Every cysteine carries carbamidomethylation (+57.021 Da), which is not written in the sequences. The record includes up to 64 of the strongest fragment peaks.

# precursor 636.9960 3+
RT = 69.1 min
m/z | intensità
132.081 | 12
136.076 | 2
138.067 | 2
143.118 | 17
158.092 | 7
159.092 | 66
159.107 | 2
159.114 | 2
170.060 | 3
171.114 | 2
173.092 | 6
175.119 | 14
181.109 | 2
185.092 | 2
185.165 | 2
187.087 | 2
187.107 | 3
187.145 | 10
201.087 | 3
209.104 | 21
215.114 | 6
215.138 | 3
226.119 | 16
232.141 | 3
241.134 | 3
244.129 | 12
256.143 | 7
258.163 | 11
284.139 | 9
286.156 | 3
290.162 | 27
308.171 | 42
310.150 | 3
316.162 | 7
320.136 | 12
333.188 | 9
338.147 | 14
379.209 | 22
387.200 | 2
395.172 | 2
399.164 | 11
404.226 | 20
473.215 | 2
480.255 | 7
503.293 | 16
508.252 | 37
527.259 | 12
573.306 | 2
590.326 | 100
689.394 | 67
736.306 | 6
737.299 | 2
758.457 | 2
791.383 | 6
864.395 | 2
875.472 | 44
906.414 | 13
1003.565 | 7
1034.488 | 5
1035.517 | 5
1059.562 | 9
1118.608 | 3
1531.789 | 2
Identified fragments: y_6 590.326 | y_7 689.394 | W immonium 159.092 | y_8 875.472 | b_3 308.171 | b_5 508.252 | b_3-18 290.162 | b_4 379.209 | internal HA 209.104 | y_4 404.226 | a_2 143.118 | y_5 503.293 | y_1 175.119 | internal HAE 338.147 | b_8 906.414 | internal DK 244.129 | internal PWDK 527.259 | internal HAE-18 320.136 | internal PWD 399.164 | internal WV-28 258.163 | y_3 333.188 | internal PW 284.139 | y_1-17 158.092 | internal PW-28 256.143 | a_5 480.255 | y_9 1003.565 | y_3-17 316.162 | b_7 791.383 | y_2-17 215.114 | internal AT 173.092 | internal AE 201.087 | y_2 232.141 | internal VS 187.107 | internal WV 286.156 | internal VS-28 159.114 | internal HA-28 181.109 | y_4-17 387.200 | y_6-17 573.306 | b_2 171.114
Best match: GIHAEPWDKWVSVATGR
Confidence: near certain, 99%
Lower-ranked matches: nothing close
Theoretical neutral mass: 1907.9642 Da
Mass error: +1.0 ppm
Explained intensity: 87%
Backbone bonds with an ion: 14 of 16
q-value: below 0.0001
Neutral mass: 1907.966 Da

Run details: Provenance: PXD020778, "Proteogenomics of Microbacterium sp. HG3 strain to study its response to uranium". Biological source: Microbacterium sp. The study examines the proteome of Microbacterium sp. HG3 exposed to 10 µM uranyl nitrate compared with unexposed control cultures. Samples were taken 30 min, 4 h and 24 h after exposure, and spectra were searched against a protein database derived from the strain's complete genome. Sample details: strain: HG3. Enzymatic digestion was performed using trypsin. Data acquired on Q Exactive HF.